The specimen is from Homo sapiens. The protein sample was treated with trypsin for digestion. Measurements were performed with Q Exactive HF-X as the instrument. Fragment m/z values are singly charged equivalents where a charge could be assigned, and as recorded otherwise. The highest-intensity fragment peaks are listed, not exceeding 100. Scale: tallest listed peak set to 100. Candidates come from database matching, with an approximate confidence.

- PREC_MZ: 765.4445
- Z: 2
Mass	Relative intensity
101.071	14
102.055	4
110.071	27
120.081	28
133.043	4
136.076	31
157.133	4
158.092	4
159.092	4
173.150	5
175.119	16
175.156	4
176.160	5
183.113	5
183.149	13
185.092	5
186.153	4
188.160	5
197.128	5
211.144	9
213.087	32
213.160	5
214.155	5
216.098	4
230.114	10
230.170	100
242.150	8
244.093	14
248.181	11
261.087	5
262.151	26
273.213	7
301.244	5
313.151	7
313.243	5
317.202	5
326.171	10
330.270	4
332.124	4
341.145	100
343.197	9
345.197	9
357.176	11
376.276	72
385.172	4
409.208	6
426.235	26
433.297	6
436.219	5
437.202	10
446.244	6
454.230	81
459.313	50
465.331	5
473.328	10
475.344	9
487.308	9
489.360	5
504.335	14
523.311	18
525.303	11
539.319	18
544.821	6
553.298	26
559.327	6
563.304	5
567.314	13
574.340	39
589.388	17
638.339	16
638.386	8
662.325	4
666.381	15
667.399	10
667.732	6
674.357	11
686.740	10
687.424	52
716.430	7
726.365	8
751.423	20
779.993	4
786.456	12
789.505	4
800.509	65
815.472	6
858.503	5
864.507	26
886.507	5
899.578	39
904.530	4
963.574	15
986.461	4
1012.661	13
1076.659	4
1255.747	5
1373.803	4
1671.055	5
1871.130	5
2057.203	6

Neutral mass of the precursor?
(m/z − 1.00728) × 2 = 1528.874 Da.

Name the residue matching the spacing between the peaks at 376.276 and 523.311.
Taking the difference yields 147.035, in agreement with methionine (M) with oxidation, residue mass 147.035.

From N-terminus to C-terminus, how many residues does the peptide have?
11 amino acid residues.

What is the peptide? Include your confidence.
IPDQLVILDM(ox)K(tmt) - 0.99

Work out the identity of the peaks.
230.170  whole tag
341.145  int. PDQ
454.230  b4
376.276  y1
800.509  y5-CH4SO
687.424  y4-CH4SO
459.313  y2-CH4SO
899.578  y6-CH4SO
574.340  y3-CH4SO
864.507  y5
426.235  a4
553.298  int. PDQLV
751.423  y4
523.311  y2
539.319  a5
638.339  y3
666.381  b6
963.574  y6
101.071  imm Q
183.149  a2
1012.661  y7-CH4SO
567.314  b5
357.176  int. DQL
437.202  b4-NH3
326.171  b3
211.144  b2
638.386  a6
1255.747  y9-CH4SO
436.219  b4-H2O
1076.659  y7

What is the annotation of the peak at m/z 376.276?
At m/z 376.276 the ion is y1, which denotes the last residue (K), charge 1+.